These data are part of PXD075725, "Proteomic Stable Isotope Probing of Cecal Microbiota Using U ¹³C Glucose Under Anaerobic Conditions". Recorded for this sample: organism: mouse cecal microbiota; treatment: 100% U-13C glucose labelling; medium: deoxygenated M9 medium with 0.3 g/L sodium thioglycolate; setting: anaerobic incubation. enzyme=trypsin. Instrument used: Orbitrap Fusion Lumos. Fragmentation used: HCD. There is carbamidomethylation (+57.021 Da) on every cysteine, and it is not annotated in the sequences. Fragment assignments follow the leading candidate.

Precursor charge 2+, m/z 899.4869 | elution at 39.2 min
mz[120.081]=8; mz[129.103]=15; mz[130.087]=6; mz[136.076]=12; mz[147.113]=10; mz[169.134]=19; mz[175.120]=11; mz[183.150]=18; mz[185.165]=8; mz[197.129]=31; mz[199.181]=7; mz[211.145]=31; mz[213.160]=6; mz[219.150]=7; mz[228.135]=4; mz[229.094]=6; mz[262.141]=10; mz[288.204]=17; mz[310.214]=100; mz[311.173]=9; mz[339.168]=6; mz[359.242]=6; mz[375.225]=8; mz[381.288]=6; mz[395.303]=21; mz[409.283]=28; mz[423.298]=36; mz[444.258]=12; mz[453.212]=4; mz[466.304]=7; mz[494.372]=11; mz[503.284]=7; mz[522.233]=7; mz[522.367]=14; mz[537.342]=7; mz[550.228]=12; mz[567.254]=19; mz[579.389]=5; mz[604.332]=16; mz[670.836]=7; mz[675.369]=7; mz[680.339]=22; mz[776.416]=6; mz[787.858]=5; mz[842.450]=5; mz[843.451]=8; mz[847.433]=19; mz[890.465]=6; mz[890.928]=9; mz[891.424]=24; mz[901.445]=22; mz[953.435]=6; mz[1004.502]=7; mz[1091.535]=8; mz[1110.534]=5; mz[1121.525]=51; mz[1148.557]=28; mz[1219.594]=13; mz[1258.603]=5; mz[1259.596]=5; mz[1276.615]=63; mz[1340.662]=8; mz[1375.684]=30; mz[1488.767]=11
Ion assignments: 129.103 is y1-H2O, 130.087 is y1-NH3, 147.113 is y1, 169.134 is internal PV-CO, 183.150 is a2, 185.165 is internal VI-CO, 197.129 is internal PV, 211.145 is b2, 213.160 is internal VI, 228.135 is internal VGA, 229.094 is internal NN, 262.141 is y2, 310.214 is b3, 375.225 is y3, 395.303 is a4, 409.283 is internal PVIV, 423.298 is b4, 466.304 is internal PVIVG, 494.372 is a5, 503.284 is y4, 522.367 is b5, 537.342 is internal PVIVGA, 579.389 is b6, 604.332 is y5, 675.369 is y6, 776.416 is y7, 890.465 is y8, 1004.502 is y9, 1091.535 is y10, 1148.557 is y11, 1219.594 is y12, 1258.603 is y13-H2O, 1259.596 is y13-NH3, 1276.615 is y13, 1375.684 is y14, 1488.767 is y15
Ranking:
  IPVIVGAGSNNTATQLDK 99%
Elemental formula: C77H132N22O27 | Theoretical neutral mass: 1796.9632 Da | Precursor mass error: -2.2 ppm | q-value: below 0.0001 | Neutral mass: 1796.959 Da